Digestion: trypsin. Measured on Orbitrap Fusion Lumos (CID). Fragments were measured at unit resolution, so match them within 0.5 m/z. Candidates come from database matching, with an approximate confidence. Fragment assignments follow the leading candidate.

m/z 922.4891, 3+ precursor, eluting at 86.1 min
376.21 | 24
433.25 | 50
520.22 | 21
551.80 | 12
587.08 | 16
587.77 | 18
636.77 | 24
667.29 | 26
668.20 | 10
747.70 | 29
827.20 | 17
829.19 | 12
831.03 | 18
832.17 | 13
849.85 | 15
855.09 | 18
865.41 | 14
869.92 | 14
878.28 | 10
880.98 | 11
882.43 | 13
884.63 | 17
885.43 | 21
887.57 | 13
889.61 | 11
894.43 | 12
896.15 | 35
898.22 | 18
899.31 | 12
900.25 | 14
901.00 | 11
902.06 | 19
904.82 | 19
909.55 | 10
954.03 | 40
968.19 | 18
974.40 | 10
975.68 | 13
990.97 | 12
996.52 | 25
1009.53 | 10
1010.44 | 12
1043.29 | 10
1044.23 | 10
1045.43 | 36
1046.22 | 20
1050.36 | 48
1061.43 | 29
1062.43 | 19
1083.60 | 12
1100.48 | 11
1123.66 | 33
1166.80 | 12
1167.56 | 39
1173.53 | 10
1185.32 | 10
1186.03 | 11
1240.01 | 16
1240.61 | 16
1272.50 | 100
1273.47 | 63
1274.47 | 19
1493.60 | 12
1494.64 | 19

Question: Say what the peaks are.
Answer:
y1	376.21
y2	433.25
y3	520.22
b11 2+	636.77
y4	667.29
y4 isotope	668.20
b15 2+	878.28
y6	909.55
y16 2+	996.52
y7	1010.44
b18 2+	1050.36
b19 2+	1123.66
b20 2+	1167.56
b10	1173.53
b11	1272.50
b11 isotope	1273.47
y11	1493.60

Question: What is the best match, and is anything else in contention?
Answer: (tmt)-VPM(ox)GSGQEAAVPVTWTEIFSGK(tmt) (99%)

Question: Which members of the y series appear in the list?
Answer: y1, y2, y3, y4, y6, y7, y11 and y16.

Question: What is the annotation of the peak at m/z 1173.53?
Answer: The signal at m/z 1173.53 corresponds to b10, namely the first 10 residues (VPMGSGQEAA), charge 1+.